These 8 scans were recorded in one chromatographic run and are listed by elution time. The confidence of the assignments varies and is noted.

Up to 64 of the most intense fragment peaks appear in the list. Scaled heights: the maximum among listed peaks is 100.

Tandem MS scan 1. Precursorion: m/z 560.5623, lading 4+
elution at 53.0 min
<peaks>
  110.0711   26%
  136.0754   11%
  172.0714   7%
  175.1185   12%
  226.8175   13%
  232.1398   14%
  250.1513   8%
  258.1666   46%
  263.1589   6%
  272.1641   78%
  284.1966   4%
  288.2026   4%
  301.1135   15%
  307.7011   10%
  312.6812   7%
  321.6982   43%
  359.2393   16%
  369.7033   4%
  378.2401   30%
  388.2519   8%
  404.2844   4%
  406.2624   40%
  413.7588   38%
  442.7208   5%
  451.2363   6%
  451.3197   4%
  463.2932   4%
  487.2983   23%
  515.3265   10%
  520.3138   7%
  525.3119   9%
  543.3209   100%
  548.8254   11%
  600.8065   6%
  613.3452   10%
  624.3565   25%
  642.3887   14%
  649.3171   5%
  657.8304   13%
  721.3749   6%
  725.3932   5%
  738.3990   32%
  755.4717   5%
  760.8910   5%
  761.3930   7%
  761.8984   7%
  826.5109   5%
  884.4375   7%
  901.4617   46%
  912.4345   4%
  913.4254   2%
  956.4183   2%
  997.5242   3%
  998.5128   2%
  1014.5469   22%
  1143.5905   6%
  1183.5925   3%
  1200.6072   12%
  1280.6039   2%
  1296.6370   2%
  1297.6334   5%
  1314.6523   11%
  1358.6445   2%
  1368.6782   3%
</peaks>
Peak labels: 175.12: y1; 288.20: y2; 359.24: y3; 487.30: y4; 624.36: y5; 312.68: y5(2+); 738.40: y6; 369.70: y6(2+); 901.46: y7; 451.24: y7(2+); 1014.55: y8; 1143.59: y9; 1200.61: y10; 600.81: y10(2+); 1314.65: y11; 657.83: y11(2+); 406.26: b1; 543.32: b2; 272.16: b2(2+); 642.39: b3; 321.70: b3(2+); 755.47: b4; 378.24: b4(2+); 826.51: b5; 413.76: b5(2+); 463.29: b6(2+); 520.31: b7(2+); 548.83: b8(2+); 613.35: b9(2+); 721.37: y6-NH3; 884.44: y7-NH3; 442.72: y7-NH3(2+); 997.52: y8-NH3; 1183.59: y10-NH3; 1296.64: y11-H2O; 1297.63: y11-NH3; 649.32: y11-NH3(2+); 525.31: b2-H2O; 263.16: b2-H2O(2+); 515.33: a2; 172.07: int NG; 284.20: int VLA; 301.11: int NGE; 110.07: imm. H; 136.08: imm. Y
Candidate: [TMTpro]-THVLAVNGEIYNHQALR, 0.99

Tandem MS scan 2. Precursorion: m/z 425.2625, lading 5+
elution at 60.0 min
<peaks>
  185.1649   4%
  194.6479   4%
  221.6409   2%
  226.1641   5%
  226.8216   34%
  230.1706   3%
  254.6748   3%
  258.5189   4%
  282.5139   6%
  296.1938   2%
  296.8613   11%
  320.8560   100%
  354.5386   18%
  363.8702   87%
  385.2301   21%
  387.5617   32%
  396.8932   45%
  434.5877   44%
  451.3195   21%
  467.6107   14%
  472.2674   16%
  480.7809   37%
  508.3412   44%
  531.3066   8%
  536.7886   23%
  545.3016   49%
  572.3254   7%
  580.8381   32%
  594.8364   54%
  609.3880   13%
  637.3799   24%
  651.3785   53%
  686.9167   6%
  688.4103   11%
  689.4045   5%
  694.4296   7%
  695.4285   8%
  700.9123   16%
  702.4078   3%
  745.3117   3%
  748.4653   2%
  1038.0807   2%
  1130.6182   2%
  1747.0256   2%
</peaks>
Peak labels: 451.32: y1; 226.16: y1(2+); 508.34: y2; 254.67: y2(2+); 609.39: y3; 282.51: b4(3+); 480.78: b5(2+); 320.86: b5(3+); 545.30: b6(2+); 363.87: b6(3+); 594.84: b7(2+); 396.89: b7(3+); 651.38: b8(2+); 434.59: b8(3+); 700.91: b9(2+); 467.61: b9(3+); 296.19: y3-H2O(2+); 472.27: b5-NH3(2+); 536.79: b6-NH3(2+)
Candidate: [TMTpro]-IRRDDEVIVLTGK[TMTpro], 0.99

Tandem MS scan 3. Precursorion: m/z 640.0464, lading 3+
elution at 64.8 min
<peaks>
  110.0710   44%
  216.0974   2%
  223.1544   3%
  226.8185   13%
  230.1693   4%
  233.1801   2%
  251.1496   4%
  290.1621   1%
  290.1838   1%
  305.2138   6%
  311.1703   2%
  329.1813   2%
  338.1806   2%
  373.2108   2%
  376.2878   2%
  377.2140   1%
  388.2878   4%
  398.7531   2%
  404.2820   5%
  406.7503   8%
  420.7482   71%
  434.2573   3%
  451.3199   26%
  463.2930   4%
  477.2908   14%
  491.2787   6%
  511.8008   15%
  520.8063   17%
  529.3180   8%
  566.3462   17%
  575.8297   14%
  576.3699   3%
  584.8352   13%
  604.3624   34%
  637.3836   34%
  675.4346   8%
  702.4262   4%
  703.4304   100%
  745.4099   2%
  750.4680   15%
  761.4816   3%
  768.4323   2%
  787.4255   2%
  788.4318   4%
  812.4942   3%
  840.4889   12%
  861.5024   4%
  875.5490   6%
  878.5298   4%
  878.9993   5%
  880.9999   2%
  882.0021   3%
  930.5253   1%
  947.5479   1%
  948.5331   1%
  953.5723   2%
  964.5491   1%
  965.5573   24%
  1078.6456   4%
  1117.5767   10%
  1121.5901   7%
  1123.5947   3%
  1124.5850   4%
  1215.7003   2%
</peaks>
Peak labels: 451.32: y1; 566.35: y2; 637.38: y3; 750.47: y4; 878.53: y5; 965.56: y6; 1078.65: y7; 1215.70: y8; 434.26: b1; 491.28: b2; 604.36: b3; 703.43: b4; 840.49: b5; 420.75: b5(2+); 953.57: b6; 477.29: b6(2+); 520.81: b7(2+); 584.84: b8(2+); 861.50: y5-NH3; 947.55: y6-H2O; 948.53: y6-NH3; 511.80: b7-H2O(2+); 575.83: b8-H2O(2+); 576.37: a3; 675.43: a4; 812.49: a5; 216.10: int SQ; 223.15: int HI-CO; 251.15: int HI; 311.17: int ISQ-H2O; 329.18: int ISQ; 338.18: int HIS; 110.07: imm. H; 305.21: tag ion
Candidate: [TMTpro]-EGLVHISQIADK[TMTpro], 0.99

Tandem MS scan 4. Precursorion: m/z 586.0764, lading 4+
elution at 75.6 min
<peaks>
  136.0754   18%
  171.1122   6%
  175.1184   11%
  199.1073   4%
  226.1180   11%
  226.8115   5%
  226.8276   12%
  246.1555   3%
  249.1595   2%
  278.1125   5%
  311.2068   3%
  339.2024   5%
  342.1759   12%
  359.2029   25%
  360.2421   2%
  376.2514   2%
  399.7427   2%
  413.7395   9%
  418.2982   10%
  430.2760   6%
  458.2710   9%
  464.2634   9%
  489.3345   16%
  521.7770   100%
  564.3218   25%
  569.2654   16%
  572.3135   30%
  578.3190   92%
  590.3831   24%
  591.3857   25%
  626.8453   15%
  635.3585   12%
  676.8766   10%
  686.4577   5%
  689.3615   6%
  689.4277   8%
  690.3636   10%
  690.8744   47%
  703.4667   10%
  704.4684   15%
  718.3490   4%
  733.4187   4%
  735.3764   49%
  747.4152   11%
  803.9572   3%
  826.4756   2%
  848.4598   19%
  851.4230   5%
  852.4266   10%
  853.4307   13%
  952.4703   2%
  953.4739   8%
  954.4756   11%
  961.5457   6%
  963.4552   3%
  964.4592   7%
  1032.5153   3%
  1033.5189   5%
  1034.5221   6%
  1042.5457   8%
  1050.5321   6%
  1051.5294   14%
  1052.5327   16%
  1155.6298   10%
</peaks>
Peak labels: 175.12: y1; 359.20: y3; 458.27: y4; 572.31: y5; 735.38: y6; 848.46: y7; 961.55: y8; 376.25: b1; 489.33: b2; 826.48: b5; 413.74: b5(2+); 464.26: b6(2+); 1042.55: b7; 521.78: b7(2+); 1155.63: b8; 578.32: b8(2+); 626.85: b9(2+); 690.87: b10(2+); 747.42: b11(2+); 803.96: b12(2+); 342.18: y3-NH3; 718.35: y6-NH3; 226.12: int PQ; 278.11: int YN; 339.20: int LPQ; 136.08: imm. Y
Candidate: [TMTpro]-AIAEHTDLPQILYNVPSR, 0.99
Likely co-fragmented peptide: [TMTpro]-LATLPTYEEAIAR [z=3] - 246.16: y2; 430.28: y4; 590.38: b3; 703.47: b4; 851.42: y7; 952.47: y8

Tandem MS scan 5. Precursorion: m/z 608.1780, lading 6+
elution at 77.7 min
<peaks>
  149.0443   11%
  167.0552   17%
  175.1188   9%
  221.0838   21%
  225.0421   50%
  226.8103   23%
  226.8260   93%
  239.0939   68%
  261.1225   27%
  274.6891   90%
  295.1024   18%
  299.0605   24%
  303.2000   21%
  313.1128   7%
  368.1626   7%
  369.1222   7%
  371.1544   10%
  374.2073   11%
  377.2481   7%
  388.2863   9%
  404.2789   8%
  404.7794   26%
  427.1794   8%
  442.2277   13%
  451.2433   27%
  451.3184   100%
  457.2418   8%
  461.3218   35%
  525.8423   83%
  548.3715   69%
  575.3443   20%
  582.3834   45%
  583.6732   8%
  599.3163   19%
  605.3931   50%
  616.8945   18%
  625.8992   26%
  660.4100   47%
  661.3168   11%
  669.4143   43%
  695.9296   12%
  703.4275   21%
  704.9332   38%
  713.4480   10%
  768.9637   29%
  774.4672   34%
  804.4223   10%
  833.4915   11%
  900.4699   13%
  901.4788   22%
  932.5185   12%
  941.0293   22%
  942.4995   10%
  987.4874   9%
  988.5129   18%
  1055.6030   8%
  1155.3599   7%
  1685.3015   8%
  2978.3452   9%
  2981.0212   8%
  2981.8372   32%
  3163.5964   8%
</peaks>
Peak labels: 451.32: y1; 548.37: y2; 274.69: y2(2+); 605.39: y3; 303.20: y3(2+); 404.78: b2(2+); 461.32: b3(2+); 525.84: b4(2+); 582.38: b5(2+); 625.90: b6(2+); 669.41: b7(2+); 704.93: b8(2+); 768.96: b9(2+); 941.03: b12(2+); 616.89: b6-H2O(2+); 660.41: b7-H2O(2+); 695.93: b8-H2O(2+); 932.52: b12-NH3(2+); 261.12: int PY; 374.21: int LPY; 442.23: int DVNL; 661.32: int PYITAD
Candidate: [TMTpro]-AK[TMTpro]IELSSAQQTDVNLPYITADATGPK[TMTpro], 0.90

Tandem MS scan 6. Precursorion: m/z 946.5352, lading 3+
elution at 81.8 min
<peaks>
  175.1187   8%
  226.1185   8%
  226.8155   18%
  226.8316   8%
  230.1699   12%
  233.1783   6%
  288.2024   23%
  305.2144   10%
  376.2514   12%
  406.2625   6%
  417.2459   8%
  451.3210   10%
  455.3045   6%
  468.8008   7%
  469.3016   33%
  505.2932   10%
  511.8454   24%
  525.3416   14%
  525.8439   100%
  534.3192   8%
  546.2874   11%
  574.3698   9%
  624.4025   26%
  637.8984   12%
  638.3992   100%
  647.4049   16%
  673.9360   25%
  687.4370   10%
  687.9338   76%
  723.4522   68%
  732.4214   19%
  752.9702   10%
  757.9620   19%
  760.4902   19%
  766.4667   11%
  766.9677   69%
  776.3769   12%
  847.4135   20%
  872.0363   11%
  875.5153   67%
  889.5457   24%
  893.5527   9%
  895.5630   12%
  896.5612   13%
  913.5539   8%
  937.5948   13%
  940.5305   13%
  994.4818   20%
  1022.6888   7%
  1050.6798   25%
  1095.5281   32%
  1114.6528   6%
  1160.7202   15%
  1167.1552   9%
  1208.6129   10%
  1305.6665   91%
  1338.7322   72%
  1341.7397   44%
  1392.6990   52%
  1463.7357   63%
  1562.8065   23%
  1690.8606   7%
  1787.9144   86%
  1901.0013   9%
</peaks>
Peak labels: 175.12: y1; 288.20: y2; 417.25: y3; 546.29: y4; 776.38: y6; 847.41: y7; 994.48: y8; 1095.53: y9; 1208.61: y10; 1305.67: y11; 1392.70: y12; 1463.74: y13; 1562.81: y14; 1690.86: y15; 1787.91: y16; 1901.00: y17; 1167.16: y18(2+); 376.25: b1; 505.29: b2; 937.59: b3; 469.30: b3(2+); 1050.68: b4; 525.84: b4(2+); 574.37: b5(2+); 638.40: b6(2+); 687.93: b7(2+); 723.45: b8(2+); 766.97: b9(2+); 872.04: b11(2+); 757.96: b9-H2O(2+); 913.55: b12-H2O(2+); 1022.69: a4; 940.53: parent-H2O(3+); 226.12: int PQ; 305.21: tag ion
Candidate: [TMTpro]-AEK[TMTpro]LPQVASPLTFATEEEIR, 0.99

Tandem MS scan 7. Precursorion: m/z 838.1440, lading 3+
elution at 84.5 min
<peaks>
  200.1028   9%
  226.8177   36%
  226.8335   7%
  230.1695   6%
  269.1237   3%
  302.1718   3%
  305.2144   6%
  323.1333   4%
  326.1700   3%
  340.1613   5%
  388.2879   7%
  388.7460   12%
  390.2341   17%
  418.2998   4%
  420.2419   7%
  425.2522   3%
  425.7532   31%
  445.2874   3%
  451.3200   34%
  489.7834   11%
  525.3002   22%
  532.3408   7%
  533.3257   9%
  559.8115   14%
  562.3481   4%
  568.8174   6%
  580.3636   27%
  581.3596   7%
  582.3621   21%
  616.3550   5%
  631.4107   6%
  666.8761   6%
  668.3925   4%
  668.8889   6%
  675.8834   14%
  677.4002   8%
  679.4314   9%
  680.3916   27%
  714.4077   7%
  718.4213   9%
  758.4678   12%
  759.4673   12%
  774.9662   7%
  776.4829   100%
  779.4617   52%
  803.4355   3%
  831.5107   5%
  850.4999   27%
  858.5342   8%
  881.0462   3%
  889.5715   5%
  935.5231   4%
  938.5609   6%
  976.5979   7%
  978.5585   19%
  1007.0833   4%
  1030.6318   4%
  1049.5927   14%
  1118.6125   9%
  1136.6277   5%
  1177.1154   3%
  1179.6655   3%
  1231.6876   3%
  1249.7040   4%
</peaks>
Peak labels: 451.32: y1; 580.36: y2; 679.43: y3; 776.48: y4; 388.75: y4(2+); 889.57: y5; 445.29: y5(2+); 976.60: y6; 420.24: b1; 533.33: b2; 680.39: b3; 779.46: b4; 850.50: b5; 978.56: b6; 1049.59: b7; 1136.63: b8; 1249.70: b9; 562.35: y2-H2O; 758.47: y4-H2O; 1118.61: b8-H2O; 200.10: int AQ; 302.17: int SLT; 326.17: int PVE; 305.21: tag ion
Candidate: [TMTpro]-DLFVAQASLTGESLPVEK[TMTpro], 0.99

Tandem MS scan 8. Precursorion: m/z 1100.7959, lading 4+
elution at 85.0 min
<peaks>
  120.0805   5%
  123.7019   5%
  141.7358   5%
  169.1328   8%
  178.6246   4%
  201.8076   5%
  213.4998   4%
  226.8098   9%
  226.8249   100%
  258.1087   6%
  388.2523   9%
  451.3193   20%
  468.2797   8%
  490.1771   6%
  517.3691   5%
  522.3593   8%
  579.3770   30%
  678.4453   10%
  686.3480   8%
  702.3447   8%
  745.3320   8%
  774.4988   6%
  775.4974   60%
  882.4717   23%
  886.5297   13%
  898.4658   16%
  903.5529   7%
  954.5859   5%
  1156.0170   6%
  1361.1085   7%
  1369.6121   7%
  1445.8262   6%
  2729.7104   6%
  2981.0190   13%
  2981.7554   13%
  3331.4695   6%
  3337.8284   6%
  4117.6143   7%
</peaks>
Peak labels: 451.32: y1; 522.36: y2; 579.38: y3; 678.45: y4; 775.50: y5; 388.25: y5(2+); 903.55: y6; 468.28: b1; 702.34: b3; 898.47: b5; 886.53: y6-NH3; 258.11: int QE; 490.18: int PM[Oxidation]MN; 120.08: imm. F
Candidate: [TMTpro]-YSM[Oxidation]PVPM[Oxidation]MNIINGGEHADNNVDIQEFMIQPVGAK[TMTpro], 0.20; [TMTpro]-YSM[Oxidation]PVPMM[Oxidation]NIINGGEHADNNVDIQEFMIQPVGAK[TMTpro], 0.20; [TMTpro]-YSMPVPM[Oxidation]M[Oxidation]NIINGGEHADNNVDIQEFMIQPVGAK[TMTpro], 0.15; [TMTpro]-YSMPVPMM[Oxidation]NIINGGEHADNNVDIQEFM[Oxidation]IQPVGAK[TMTpro], 0.10
The fragments leave the site open.

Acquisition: Digestion enzyme: trypsin. The mass spectrometer was Orbitrap Fusion Lumos.